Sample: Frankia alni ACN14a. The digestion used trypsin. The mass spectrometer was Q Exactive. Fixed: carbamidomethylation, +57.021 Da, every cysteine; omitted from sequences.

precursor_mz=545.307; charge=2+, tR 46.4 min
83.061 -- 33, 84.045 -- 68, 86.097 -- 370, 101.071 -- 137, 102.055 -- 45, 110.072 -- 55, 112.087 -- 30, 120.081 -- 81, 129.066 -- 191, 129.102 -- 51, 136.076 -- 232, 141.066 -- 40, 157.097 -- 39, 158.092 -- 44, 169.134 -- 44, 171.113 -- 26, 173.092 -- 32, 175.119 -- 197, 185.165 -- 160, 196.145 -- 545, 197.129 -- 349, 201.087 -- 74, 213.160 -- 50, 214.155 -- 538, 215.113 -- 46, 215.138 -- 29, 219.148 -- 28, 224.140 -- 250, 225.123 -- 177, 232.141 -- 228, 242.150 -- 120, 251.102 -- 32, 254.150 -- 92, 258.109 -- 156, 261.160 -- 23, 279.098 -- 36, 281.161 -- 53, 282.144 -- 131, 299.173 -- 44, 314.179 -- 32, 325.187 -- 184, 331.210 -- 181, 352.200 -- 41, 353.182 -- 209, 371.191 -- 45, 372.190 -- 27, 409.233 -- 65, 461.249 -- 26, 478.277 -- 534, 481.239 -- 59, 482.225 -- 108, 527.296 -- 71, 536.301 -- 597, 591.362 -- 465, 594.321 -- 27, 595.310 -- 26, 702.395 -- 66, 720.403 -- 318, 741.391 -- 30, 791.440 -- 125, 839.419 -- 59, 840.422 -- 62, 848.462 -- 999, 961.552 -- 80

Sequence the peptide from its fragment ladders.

Since the precursor at m/z 545.307 has charge 2+, its neutral mass is 1088.599 Da.

Start at 19.018 (water plus a proton) and follow the y series from the C-terminus:
y1 175.119: +156.101 = R
y2 232.141: +57.022 = G
y3 331.210: +99.069 = V
y4 478.277: +147.067 = F
y5 591.362: +113.085 = L/I
y6 720.403: +129.041 = E
y7 791.440: +71.037 = A
y8 848.462: +57.022 = G
y9 961.552: +113.090 = L/I
Step from the last y ion to MH+: 128.05 = Q

With a proton (1.007) as the starting point, the b ladder from the N-terminus reads:
b2 242.150: +241.143 = perhaps L/I + Q (order unknown)
b3 299.173: +57.023 = G

The peptide QLGAEIFVGR is the match, with a theoretical mass of 1088.598 Da. These steps cannot tell L from I.

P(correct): 99%
Labelled peaks:
| m/z | ion |
|---|---|
| 175.119 | y1+ |
| 232.141 | y2+ |
| 331.210 | y3+ |
| 478.277 | y4+ |
| 591.362 | y5+ |
| 720.403 | y6+ |
| 791.440 | y7+ |
| 848.462 | y8+ |
| 961.552 | y9+ |
| 242.150 | b2+ |
| 299.173 | b3+ |
| 158.092 | y1-NH3+ |
| 215.113 | y2-NH3+ |
| 314.179 | y3-NH3+ |
| 461.249 | y4-NH3+ |
| 702.395 | y6-H2O+ |
| 224.140 | b2-H2O+ |
| 225.123 | b2-NH3+ |
| 281.161 | b3-H2O+ |
| 282.144 | b3-NH3+ |
| 352.200 | b4-H2O+ |
| 353.182 | b4-NH3+ |
| 481.239 | b5-H2O+ |
| 482.225 | b5-NH3+ |
| 594.321 | b6-H2O+ |
| 595.310 | b6-NH3+ |
| 741.391 | b7-H2O+ |
| 101.071 | a1+ |
| 214.155 | a2+ |
| 536.301 | p-H2O++ |
| 129.066 | int. GA |
| 129.102 | int. VG-CO |
| 157.097 | int. VG |
| 171.113 | int. LG |
| 173.092 | int. AE-CO |
| 201.087 | int. AE |
| 258.109 | int. GAE |
| 261.160 | int. IF |
| 371.191 | int. LGAE |
| 84.045 | imm(E-H2O) |
| 86.097 | imm(L/I) |
| 102.055 | imm(E) |
| 112.087 | imm(R-NH3) |
| 120.081 | imm(F) |